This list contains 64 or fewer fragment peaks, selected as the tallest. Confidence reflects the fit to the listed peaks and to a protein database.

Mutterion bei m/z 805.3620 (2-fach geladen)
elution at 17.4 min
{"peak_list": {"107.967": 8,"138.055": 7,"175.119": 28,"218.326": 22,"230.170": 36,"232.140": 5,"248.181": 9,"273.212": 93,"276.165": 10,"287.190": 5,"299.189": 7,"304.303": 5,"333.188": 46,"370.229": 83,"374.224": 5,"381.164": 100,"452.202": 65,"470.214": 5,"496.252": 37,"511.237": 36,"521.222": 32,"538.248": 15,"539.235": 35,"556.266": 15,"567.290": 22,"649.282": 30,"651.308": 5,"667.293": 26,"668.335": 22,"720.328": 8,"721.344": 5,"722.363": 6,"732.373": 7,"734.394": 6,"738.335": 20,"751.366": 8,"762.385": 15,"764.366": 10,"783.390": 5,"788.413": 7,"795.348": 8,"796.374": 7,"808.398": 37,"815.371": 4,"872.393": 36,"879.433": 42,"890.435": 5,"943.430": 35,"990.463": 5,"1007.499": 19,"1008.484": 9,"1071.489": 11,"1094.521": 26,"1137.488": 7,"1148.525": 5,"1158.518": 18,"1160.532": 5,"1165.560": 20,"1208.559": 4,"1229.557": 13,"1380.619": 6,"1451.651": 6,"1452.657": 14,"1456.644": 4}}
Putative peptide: (tmt)-C(triox)ASQAGM(ox)TAYGTR
Estimated probability: 0.90
Mods: a TMT 6/10/11-plex tag on the N-terminus, trioxidation on C1 and oxidation on M7; Formula: C60[13C]4H105N18[15N]O25S2; Precursor error: +1.2 ppm; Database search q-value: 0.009; Residues whose order the peaks leave open: none
Peak labels: {"b_1": 381.164, "b_2": 452.202, "y_3": 333.188, "y_9-64": 879.433, "y_4": 496.252, "y_8-64": 808.398, "cleaved tag": 230.170, "y_8": 872.393, "a_3": 511.237, "y_9": 943.430, "b_3": 539.235, "b_3-18": 521.222, "b_4-18": 649.282, "y_1": 175.119, "y_11-64": 1094.521, "b_4": 667.293, "y_5": 567.290, "y_6": 668.335, "y_12-64": 1165.560, "b_5": 738.335, "y_11": 1158.518, "y_12": 1229.557, "y_10": 1071.489, "y_2": 276.165, "b_6": 795.348, "y_6-17": 651.308, "y_7": 815.371}

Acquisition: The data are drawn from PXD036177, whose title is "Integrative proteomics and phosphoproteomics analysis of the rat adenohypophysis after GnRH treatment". The sample derives from Rattus norvegicus. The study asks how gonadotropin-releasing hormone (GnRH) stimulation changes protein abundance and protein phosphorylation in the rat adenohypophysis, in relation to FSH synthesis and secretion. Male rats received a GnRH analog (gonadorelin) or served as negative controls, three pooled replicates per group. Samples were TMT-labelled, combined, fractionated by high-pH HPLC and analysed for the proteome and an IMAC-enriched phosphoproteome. Enzyme: trypsin. The instrument was Q Exactive HF, and the fragmentation method was HCD.